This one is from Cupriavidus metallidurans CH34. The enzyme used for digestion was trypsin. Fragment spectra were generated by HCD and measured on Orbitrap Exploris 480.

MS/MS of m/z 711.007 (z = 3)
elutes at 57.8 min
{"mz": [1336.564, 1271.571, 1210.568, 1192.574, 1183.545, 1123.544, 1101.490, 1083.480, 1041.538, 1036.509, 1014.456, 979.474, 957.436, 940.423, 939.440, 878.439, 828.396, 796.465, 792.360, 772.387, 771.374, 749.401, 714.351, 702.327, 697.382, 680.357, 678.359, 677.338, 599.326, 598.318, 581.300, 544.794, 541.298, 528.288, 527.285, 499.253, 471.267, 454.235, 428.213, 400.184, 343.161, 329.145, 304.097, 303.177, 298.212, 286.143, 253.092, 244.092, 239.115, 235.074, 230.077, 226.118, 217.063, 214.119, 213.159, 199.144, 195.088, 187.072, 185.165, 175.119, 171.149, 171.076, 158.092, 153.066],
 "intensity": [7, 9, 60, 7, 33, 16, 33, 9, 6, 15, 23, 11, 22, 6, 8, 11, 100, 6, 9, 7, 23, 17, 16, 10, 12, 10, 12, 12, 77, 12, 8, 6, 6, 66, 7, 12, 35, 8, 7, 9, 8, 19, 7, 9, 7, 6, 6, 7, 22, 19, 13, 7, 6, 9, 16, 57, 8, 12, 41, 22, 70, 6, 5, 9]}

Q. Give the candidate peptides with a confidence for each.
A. VVVNDLGVSM(+15.99)SGEGGDAGPAQR (prob. 0.99)

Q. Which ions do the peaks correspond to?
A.
- 828.396: y9
- 599.326: y6
- 171.149: a2
- 528.288: y5
- 199.144: b2
- 471.267: y4
- 1101.490: y12
- 771.374: y8
- 1014.456: y11
- 957.436: y10
- 175.119: y1
- 235.074: internal SM(+15.99)
- 329.145: internal VND
- 714.351: y7
- 230.077: internal ND
- 187.072: internal GE
- 697.382: b7
- 680.357: b7-NH3
- 400.184: internal NDLG
- 303.177: y2
- 214.119: internal VN
- 1083.480: y12-H2O
- 343.161: internal NDL
- 244.092: internal GEG
- 298.212: b3
- 226.118: internal AGP
- 428.213: internal VVND
- 527.285: b5
- 217.063: internal SM(+15.99)-H2O
- 158.092: y1-NH3

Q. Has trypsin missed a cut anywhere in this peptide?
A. None were missed.